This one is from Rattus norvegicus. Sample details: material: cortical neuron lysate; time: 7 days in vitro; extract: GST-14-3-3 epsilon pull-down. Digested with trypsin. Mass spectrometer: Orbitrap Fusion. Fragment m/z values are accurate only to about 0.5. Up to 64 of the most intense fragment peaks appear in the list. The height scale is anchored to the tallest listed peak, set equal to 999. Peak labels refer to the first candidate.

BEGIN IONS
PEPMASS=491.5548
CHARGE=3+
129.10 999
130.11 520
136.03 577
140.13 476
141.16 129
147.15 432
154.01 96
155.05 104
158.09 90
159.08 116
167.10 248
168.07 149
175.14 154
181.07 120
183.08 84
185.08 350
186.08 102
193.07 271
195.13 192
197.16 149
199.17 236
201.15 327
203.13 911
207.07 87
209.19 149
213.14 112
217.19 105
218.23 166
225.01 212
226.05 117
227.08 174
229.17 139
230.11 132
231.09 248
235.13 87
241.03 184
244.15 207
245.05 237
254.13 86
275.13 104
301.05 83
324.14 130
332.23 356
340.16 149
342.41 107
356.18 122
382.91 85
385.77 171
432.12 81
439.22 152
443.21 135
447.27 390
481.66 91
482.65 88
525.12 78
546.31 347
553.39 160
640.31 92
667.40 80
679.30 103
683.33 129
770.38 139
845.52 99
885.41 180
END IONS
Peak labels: {"y1": 147.15, "y2": 218.23, "y3": 275.13, "y4": 332.23, "y5": 447.27, "y6": 546.31, "y7": 683.33, "y7++": 342.41, "y8": 770.38, "y8++": 385.77, "y9": 885.41, "y9++": 443.21, "b2": 231.09, "y1-H2O": 129.10, "y2-NH3": 201.15, "b2-H2O": 213.14, "a2": 203.13}
Candidates:
* TEEDLDSHVDGGAK | confident
Modified residues: none
Chemical formula: C59H93N17O27
Explained intensity: 41%
Bond coverage: 10 of 13
From protein: Neuron navigator 3 (Nav3, A0A8I6ANV3)
Species: Rattus norvegicus
Measured neutral mass: 1471.643 Da
Stretches of unproven order: T1-E2, E3-L5